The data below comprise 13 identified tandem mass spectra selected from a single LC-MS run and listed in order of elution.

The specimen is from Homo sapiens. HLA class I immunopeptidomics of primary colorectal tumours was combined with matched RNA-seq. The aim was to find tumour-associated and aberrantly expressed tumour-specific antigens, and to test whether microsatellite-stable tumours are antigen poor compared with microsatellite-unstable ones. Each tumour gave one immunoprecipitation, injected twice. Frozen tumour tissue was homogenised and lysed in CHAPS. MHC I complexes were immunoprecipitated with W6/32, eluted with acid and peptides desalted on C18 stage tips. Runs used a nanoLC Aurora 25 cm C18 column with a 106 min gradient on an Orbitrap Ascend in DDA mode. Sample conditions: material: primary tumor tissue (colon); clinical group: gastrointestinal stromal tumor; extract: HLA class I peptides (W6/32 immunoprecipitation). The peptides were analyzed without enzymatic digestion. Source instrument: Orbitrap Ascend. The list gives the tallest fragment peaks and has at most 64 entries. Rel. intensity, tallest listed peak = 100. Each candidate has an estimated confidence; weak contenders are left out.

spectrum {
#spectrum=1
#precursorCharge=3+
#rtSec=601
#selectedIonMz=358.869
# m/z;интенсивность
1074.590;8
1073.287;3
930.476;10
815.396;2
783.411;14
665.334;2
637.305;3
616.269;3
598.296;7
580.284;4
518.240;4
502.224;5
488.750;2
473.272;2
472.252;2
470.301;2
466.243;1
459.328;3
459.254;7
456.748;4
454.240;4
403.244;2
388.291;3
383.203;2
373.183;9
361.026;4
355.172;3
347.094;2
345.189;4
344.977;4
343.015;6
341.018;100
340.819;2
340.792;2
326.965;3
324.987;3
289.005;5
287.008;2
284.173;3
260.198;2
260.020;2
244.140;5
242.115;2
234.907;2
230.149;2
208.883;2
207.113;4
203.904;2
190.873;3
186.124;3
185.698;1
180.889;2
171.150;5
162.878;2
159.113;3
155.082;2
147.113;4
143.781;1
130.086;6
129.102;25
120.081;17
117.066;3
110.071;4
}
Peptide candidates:
- RSEENAKKL [90%]
Mods: none
Cleavages seen: 7 of 8
Source protein: Rab GTPase-activating protein 1 (RABGAP1, Q9Y3P9)
Location: 792-800
Organism: Homo sapiens
Identified fragments: 260.198: y2, 388.291: y3, 459.328: y4, 244.140: b2, 373.183: b3, 502.224: b4, 616.269: b5, 815.396: b7, 472.252: b8^2, 355.172: b3-H2O, 345.189: a3, 1074.590: precursor

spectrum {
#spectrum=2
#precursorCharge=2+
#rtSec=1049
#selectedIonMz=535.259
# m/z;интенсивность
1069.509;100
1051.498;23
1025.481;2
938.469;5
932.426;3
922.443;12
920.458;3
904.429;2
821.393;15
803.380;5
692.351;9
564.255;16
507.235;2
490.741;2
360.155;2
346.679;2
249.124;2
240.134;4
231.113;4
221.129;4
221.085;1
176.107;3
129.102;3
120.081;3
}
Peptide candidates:
- FTEKGSRNM [99%]
Mods: none
Cleavages seen: 6 of 8
Source protein: Leucine-rich repeat flightless-interacting protein 1 (LRRFIP1, Q32MZ4)
Location: 92-100
Organism: Homo sapiens
Identified fragments: 507.235: y4, 564.255: y5, 692.351: y6, 346.679: y6^2, 821.393: y7, 922.443: y8, 249.124: b2, 920.458: b8, 803.380: y7-H2O, 904.429: y8-H2O, 231.113: b2-H2O, 360.155: b3-H2O, 221.129: a2, 1069.509: precursor, 120.081: immonium F

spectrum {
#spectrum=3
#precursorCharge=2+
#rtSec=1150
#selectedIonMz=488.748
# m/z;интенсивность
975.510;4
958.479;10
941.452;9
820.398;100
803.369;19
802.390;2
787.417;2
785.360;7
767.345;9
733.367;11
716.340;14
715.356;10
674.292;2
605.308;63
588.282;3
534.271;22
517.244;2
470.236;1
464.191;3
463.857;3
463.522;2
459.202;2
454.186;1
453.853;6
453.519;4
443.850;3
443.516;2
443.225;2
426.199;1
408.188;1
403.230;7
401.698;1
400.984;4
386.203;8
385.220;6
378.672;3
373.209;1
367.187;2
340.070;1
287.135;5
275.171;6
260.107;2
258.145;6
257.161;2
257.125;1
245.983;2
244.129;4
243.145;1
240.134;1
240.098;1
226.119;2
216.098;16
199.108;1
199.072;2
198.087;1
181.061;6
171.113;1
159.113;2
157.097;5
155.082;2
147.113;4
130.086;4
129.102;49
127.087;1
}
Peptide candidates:
- GVSQAMQQK [99%]
Mods: none
Cleavages seen: 7 of 8
Source protein: Granule associated Rac and RHOG effector protein 1 (GARRE1, O15063)
Location: 853-861
Organism: Homo sapiens
Identified fragments: 147.113: y1, 275.171: y2, 403.230: y3, 534.271: y4, 605.308: y5, 733.367: y6, 367.187: y6^2, 820.398: y7, 157.097: b2, 244.129: b3, 443.225: b5, 130.086: y1-NH3, 257.161: y2-H2O, 258.145: y2-NH3, 385.220: y3-H2O, 386.203: y3-NH3, 517.244: y4-NH3, 588.282: y5-NH3, 716.340: y6-NH3, 802.390: y7-H2O, 803.369: y7-NH3, 401.698: y7-H2O^2, 226.119: b3-H2O, 426.199: b5-NH3, 129.102: a2, 198.087: SQ-H2O internal, 216.098: SQ internal, 257.125: QQ internal, 260.107: MQ internal, 287.135: SQA internal, 459.202: QAMQ internal

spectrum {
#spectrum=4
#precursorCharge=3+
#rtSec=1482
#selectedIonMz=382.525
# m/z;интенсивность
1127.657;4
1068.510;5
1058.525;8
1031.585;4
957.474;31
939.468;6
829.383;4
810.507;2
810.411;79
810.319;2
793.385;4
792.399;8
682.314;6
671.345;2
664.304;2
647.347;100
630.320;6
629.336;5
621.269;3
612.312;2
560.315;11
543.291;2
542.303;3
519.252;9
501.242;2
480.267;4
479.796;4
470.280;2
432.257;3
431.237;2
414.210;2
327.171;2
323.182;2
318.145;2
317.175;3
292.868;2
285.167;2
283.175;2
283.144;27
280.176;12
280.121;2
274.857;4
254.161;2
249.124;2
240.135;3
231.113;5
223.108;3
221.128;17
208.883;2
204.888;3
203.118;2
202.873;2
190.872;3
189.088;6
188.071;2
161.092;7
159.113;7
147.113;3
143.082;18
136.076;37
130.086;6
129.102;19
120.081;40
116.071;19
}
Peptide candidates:
- STFYSQREK [99%]
Mods: none
Cleavages seen: 7 of 8
Source protein: Centrosome-associated protein ALMS1 (ALMS1, Q8TCU4)
Organism: Homo sapiens
Identified fragments: 147.113: y1, 432.257: y3, 560.315: y4, 647.347: y5, 810.411: y6, 957.474: y7, 1058.525: y8, 189.088: b2, 129.102: y1-H2O, 130.086: y1-NH3, 542.303: y4-H2O, 543.291: y4-NH3, 629.336: y5-H2O, 630.320: y5-NH3, 792.399: y6-H2O, 793.385: y6-NH3, 939.468: y7-H2O, 318.145: b3-H2O, 161.092: a2, 221.128: TF-CO internal, 231.113: TF-H2O internal, 249.124: TF internal, 285.167: QR internal, 414.210: QRE internal, 501.242: SQRE internal, 120.081: immonium F, 136.076: immonium Y

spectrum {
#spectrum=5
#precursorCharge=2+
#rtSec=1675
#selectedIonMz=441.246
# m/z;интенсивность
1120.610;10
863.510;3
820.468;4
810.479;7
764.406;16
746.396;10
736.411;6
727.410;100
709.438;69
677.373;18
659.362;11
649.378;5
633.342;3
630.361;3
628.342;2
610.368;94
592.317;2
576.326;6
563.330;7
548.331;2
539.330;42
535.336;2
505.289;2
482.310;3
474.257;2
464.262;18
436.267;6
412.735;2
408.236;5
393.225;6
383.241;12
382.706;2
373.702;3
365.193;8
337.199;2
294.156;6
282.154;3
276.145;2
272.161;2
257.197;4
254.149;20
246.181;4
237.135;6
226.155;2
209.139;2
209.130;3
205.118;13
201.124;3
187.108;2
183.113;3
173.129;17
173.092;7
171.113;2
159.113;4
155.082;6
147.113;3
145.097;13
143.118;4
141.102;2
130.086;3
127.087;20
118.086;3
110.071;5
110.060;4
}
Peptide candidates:
- GPPRPATSV [99%]
Mods: none
Cleavages seen: 8 of 8
Source protein: E3 ubiquitin-protein ligase synoviolin (SYVN1, Q86TM6)
Location: 532-540
Organism: Homo sapiens
Identified fragments: 118.086: y1, 205.118: y2, 474.257: y5, 630.361: y6, 727.410: y7, 412.735: y8^2, 155.082: b2, 408.236: b4, 505.289: b5, 576.326: b6, 677.373: b7, 764.406: b8, 382.706: b8^2, 187.108: y2-H2O, 659.362: b7-H2O, 746.396: b8-H2O, 373.702: b8-H2O^2, 127.087: a2, 548.331: a6, 649.378: a7, 736.411: a8
Looks chimeric with: ATVAGVHVK/2 at m/z 441.26, with 147.113: y1, 173.092: b2, 246.181: y2, 272.161: b3, 383.241: y3, 482.310: y4, 539.330: y5, 610.368: y6, 709.438: y7, 810.479: y8

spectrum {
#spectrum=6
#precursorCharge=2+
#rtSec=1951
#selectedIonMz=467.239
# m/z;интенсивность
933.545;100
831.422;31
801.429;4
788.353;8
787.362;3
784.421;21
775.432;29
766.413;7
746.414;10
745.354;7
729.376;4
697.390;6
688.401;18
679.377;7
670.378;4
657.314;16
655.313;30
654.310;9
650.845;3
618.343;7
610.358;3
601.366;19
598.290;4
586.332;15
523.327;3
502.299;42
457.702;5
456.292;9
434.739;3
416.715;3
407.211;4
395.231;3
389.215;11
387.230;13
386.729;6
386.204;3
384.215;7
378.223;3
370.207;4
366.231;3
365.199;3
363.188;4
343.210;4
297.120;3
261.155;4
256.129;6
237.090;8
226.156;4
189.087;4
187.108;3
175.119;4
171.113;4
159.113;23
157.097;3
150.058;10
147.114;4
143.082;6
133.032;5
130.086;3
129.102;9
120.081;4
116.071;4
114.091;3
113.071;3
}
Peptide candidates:
- KPPISSSSM [90%]
Mods: none
Cleavages seen: 5 of 8
Source protein: Microphthalmia-associated transcription factor (MITF, O75030)
Location: 45-53
Organism: Homo sapiens
Identified fragments: 150.058: y1, 237.090: y2, 226.156: b2, 523.327: b5, 610.358: b6, 697.390: b7, 784.421: b8, 787.362: y8-H2O, 679.377: b7-H2O, 766.413: b8-H2O

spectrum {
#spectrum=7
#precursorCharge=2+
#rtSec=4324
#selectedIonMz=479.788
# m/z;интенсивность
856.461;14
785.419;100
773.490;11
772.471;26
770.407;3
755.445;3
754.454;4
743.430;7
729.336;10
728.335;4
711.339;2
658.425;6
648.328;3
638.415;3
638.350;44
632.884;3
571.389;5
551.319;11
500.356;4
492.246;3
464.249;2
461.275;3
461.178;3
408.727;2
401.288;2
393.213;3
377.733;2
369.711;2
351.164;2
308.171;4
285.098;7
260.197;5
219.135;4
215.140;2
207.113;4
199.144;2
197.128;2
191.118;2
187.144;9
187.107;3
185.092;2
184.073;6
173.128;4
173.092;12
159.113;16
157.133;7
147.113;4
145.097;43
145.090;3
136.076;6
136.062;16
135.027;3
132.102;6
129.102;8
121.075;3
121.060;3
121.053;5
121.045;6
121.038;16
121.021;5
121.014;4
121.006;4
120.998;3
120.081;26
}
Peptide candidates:
- SVNSAVLRL [90%]
Mods: none
Cleavages seen: 6 of 8
Source protein: Neurofascin (NFASC, O94856)
Location: 684-692
Organism: Homo sapiens
Identified fragments: 132.102: y1, 401.288: y3, 500.356: y4, 571.389: y5, 658.425: y6, 772.471: y7, 187.107: b2, 754.454: y7-H2O, 755.445: y7-NH3, 377.733: y7-H2O^2, 159.113: a2

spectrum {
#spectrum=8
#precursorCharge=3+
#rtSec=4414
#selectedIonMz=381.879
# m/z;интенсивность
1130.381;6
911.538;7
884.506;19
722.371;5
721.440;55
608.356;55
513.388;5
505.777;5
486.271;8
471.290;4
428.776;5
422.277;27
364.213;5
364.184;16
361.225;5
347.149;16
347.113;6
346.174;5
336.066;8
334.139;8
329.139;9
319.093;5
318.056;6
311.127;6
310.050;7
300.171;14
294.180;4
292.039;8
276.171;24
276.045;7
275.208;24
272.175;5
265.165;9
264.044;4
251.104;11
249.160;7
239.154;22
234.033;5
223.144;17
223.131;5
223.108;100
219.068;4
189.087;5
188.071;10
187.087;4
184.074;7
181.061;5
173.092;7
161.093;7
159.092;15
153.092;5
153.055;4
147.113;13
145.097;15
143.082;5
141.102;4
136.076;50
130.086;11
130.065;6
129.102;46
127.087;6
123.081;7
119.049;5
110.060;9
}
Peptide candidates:
- ATSYLWFKK [99%]
Mods: none
Cleavages seen: 7 of 8
Source protein: Surfeit locus protein 1 (SURF1, Q15526)
Location: 284-292
Organism: Homo sapiens
Identified fragments: 147.113: y1, 275.208: y2, 422.277: y3, 608.356: y4, 721.440: y5, 361.225: y5^2, 884.506: y6, 486.271: y7^2, 173.092: b2, 129.102: y1-H2O, 130.086: y1-NH3, 145.097: a2, 346.174: SYL-H2O internal, 364.184: SYL internal, 136.076: immonium Y, 159.092: immonium W

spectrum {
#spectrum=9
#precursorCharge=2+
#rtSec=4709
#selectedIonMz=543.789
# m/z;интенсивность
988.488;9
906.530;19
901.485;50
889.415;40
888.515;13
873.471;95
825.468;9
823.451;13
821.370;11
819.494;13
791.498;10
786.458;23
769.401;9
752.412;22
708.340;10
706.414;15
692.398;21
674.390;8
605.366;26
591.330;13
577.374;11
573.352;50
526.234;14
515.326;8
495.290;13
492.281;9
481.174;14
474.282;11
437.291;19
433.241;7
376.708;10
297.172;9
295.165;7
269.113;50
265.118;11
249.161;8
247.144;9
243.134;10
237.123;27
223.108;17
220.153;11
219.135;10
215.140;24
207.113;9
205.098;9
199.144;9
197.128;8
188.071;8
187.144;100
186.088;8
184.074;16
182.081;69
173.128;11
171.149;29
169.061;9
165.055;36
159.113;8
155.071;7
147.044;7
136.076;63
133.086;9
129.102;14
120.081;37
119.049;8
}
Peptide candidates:
- GQDNVVRIW [90%]
Mods: none
Cleavages seen: 6 of 8
Source protein: WD repeat-containing protein 44 (WDR44, Q5JSH3)
Location: 530-538
Organism: Homo sapiens
Identified fragments: 205.098: y1, 474.282: y3, 573.352: y4, 786.458: y6, 901.485: y7, 186.088: b2, 769.401: b7, 169.061: b2-NH3

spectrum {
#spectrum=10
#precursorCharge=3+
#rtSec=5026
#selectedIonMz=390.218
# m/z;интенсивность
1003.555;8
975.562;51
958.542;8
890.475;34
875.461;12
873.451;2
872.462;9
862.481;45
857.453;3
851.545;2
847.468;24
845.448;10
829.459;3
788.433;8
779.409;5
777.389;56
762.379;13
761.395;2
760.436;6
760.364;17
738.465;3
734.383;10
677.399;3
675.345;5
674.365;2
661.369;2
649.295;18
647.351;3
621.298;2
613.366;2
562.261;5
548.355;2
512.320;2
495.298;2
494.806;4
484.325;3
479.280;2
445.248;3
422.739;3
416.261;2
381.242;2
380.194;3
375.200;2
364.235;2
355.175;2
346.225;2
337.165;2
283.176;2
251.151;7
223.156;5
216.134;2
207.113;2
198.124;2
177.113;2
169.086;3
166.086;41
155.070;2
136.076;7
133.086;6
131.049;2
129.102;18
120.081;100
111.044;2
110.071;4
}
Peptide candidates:
- KSFEERLIF [99%]
Mods: none
Cleavages seen: 6 of 8
Source protein: Anoctamin-1 (ANO1, Q5XXA6)
Location: 600-608
Organism: Homo sapiens
Identified fragments: 166.086: y1, 548.355: y4, 677.399: y5, 216.134: b2, 777.389: b6, 890.475: b7, 1003.555: b8, 788.433: y6-H2O, 198.124: b2-H2O, 760.364: b6-NH3, 380.194: b6-H2O^2, 872.462: b7-H2O, 873.451: b7-NH3, 862.481: a7, 975.562: a8, 512.320: ERLI internal, 562.261: FEER internal, 120.081: immonium F

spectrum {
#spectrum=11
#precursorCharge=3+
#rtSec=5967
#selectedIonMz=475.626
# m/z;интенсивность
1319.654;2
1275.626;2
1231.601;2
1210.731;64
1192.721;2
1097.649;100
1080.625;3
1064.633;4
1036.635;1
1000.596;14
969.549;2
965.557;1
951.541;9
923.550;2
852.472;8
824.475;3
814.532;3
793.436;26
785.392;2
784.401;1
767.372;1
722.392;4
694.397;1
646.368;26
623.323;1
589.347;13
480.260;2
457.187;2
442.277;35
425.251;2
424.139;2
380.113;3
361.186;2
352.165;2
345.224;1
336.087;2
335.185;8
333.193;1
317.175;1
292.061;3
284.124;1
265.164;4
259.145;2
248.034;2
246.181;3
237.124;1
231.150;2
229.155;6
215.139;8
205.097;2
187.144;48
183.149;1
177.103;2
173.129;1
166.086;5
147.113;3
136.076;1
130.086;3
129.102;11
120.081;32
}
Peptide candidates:
- TILPGEIRIWVK [99%]
Mods: none
Cleavages seen: 6 of 11
Source protein: Zinc finger protein 483 (ZNF483, Q8TF39)
Location: 102-113
Organism: Homo sapiens
Identified fragments: 147.113: y1, 246.181: y2, 814.532: y6, 1000.596: y8, 1097.649: y9, 1210.731: y10, 215.139: b2, 129.102: y1-H2O, 130.086: y1-NH3, 229.155: y2-NH3, 1080.625: y9-NH3, 1192.721: y10-H2O, 187.144: a2, 284.124: PGE internal
Looks chimeric with: GVFGFPLGR/2 at m/z 475.27, with 345.224: y3, 361.186: b4, 442.277: y4, 589.347: y5, 646.368: y6, 793.436: y7

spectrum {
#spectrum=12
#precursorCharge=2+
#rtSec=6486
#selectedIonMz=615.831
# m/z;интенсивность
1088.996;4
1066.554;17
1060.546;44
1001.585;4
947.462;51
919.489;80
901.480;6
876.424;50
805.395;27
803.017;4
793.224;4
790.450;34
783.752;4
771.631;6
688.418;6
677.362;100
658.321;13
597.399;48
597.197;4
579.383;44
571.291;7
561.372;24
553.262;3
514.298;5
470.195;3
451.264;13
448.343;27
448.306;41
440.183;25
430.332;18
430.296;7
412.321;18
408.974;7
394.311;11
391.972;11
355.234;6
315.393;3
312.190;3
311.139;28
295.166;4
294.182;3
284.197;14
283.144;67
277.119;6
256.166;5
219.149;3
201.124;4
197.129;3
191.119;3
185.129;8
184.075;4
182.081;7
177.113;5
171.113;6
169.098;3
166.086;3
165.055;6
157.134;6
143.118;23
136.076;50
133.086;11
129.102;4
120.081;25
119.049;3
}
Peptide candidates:
- AVLAAFSNYFK [99%]
Mods: none
Cleavages seen: 7 of 10
Source protein: Zinc finger and BTB domain-containing protein 25 (ZBTB25, P24278)
Location: 40-50
Organism: Homo sapiens
Identified fragments: 294.182: y2, 571.291: y4, 658.321: y5, 805.395: y6, 876.424: y7, 947.462: y8, 1060.546: y9, 171.113: b2, 284.197: b3, 355.234: b4, 129.102: y1-H2O, 143.118: a2, 256.166: LAA internal, 120.081: immonium F, 136.076: immonium Y

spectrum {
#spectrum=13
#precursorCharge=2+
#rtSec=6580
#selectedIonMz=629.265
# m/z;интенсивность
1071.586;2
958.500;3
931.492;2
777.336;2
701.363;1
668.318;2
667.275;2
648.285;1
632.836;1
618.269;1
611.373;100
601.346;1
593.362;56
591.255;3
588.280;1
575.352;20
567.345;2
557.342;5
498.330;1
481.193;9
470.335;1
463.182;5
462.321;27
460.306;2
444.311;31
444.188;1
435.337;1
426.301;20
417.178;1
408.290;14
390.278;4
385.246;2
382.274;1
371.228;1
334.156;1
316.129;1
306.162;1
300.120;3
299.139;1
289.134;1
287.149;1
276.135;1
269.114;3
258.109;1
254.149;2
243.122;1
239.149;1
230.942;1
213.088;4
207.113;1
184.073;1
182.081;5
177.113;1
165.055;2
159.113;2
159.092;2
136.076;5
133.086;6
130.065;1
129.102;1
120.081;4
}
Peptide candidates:
- WFQEWPDSY [90%]
Mods: none
Cleavages seen: 5 of 8
Source protein: Chorion-specific transcription factor GCMa (GCM1, Q9NP62)
Location: 32-40
Organism: Homo sapiens
Identified fragments: 182.081: y1, 269.114: y2, 481.193: y4, 667.275: y5, 334.156: b2, 591.255: b4, 777.336: b5, 463.182: y4-H2O, 306.162: a2, 120.081: immonium F, 136.076: immonium Y, 159.092: immonium W